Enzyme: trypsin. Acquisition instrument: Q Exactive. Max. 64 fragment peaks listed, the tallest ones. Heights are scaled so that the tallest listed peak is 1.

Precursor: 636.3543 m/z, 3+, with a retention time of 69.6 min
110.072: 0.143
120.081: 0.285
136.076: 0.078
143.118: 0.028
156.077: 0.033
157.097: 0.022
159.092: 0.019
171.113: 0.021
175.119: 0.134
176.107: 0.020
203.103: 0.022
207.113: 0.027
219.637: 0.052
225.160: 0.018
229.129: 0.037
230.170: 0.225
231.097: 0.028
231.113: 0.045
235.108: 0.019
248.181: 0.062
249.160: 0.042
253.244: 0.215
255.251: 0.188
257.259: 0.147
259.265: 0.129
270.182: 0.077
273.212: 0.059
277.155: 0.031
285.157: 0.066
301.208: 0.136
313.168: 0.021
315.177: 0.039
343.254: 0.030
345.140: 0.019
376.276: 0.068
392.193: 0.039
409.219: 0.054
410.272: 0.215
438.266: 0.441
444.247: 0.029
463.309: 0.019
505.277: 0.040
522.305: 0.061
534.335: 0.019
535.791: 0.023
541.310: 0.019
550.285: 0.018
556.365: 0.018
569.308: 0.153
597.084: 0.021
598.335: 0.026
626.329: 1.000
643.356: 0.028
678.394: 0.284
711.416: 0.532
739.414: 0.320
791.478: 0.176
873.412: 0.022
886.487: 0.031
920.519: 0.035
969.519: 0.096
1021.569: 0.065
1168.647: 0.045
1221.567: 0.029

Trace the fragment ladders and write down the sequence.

The precursor at m/z 636.3543, charge 3+, has a neutral mass of 1906.041 Da.

y ladder as read from the C-terminus, with water plus a proton (19.018) as the base:
y1 175.119: +156.101 = R
y3 409.219: +234.100 = possibly A + Y, or F + S, or H + P (order not shown)
y4 522.305: +113.086 = L/I
y(n) 678.394: +156.089 = possibly R, or G + V (order not shown)
y(n) 791.478: +113.084 = L/I
y(n) 920.519: +129.041 = E
y(n) 1021.569: +101.050 = T
y(n) 1168.647: +147.078 = F
Remaining mass between the last y ion and MH+: 738.40 = an unresolved gap

b ladder (N-terminus first), start = proton (1.007):
b1 301.208: +300.201 = A with the terminal +229.16
b2 438.266: +137.058 = H
b3 569.308: +131.042 = M
b4 626.329: +57.021 = G
b5 739.414: +113.085 = L/I
b6 886.487: +147.073 = F

Reading, N- to C-terminus: [+229.1629]-AHMGLFTEL<156.089>L<234.100>R (unresolved stretches are given as masses). Read L as L or I.

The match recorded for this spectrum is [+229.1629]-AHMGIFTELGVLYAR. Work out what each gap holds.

- GV: calculated 156.090, observed 156.089
- YA: calculated 234.100, observed 234.100
Total: 1906.034 Da calculated, 1906.041 Da from the precursor.

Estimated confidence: 0.99
Peak assignments:
175.119  y1 +R
409.219  y3 +YA
522.305  y4 +L
678.394  y6 +GV
791.478  y7 +L
920.519  y8 +E
1021.569  y9 +T
1168.647  y10 +F
301.208  b1 +[+229.1629]-A
438.266  b2 +H
219.637  b2 2+
569.308  b3 +M
285.157  b3 2+
626.329  b4 +G
739.414  b5 +I
886.487  b6 +F
229.129  y2-NH3
392.193  y3-NH3
505.277  y4-NH3
969.519  b7-H2O
273.212  a1
410.272  a2
541.310  a3
598.335  a4
711.416  a5
143.118  int. GI-CO
157.097  int. GV
171.113  int. GI
203.103  int. TE-CO
207.113  int. YA-CO
231.097  int. TE
235.108  int. YA
249.160  int. LY-CO
270.182  int. LGV
277.155  int. LY
110.072  immonium H
120.081  immonium F
136.076  immonium Y
230.170  tag ion